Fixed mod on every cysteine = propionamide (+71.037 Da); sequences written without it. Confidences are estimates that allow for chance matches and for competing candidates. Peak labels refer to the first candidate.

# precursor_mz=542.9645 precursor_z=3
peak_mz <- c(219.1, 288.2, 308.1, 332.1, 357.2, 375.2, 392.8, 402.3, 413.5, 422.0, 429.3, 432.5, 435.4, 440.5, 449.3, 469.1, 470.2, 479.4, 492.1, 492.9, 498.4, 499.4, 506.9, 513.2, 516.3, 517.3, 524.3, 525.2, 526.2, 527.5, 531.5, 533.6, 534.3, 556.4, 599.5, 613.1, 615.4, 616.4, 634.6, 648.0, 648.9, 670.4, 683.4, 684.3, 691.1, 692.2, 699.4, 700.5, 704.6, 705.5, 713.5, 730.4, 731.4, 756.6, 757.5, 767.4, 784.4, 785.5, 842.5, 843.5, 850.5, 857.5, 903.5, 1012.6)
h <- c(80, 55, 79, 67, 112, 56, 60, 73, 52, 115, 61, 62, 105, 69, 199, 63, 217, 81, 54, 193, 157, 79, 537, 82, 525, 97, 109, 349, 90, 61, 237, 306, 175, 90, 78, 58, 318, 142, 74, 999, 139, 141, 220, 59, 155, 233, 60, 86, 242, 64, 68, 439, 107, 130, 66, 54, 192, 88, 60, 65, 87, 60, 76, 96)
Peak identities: 288.2 y(2), 308.1 y(5)++, 392.8 b(7)++, 402.3 y(3), 449.3 b(8)++, 470.2 y(8)-H2O++, 479.4 y(8)++, 506.9 b(9)++, 516.3 y(4), 517.3 y(4) isotope, 556.4 b(10)++, 615.4 y(5), 616.4 y(5) isotope, 670.4 b(6), 700.5 y(12)++, 730.4 y(6), 731.4 y(6) isotope, 767.4 b(7)-NH3, 784.4 b(7), 785.5 b(7) isotope, 843.5 y(7), 1012.6 b(9)
Match: VKVDDLNLDVNNIR, 0.99
Calculated mass: 1625.8737 Da
Precursor mass error: -1.2 ppm
Matched intensity: 40%
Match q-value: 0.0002
Residues whose order the peaks leave open: V1-K2, V3-L6, I13-R14

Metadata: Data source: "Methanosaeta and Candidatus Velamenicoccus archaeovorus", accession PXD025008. Sample details: run type: fraction series; organism: Methanosaeta and Candidatus Velamenicoccus archaeovorus (enrichment culture); material: cells; medium: methanogenic medium with limonene as carbon source; extract: 10 000 S pellet (10kS cells); fraction: gel slice 02. The proteins underwent trypsin digestion. Instrument: LTQ Orbitrap Velos (fragmentation by CID). Fragments were measured at unit resolution, so match them within 0.5 m/z.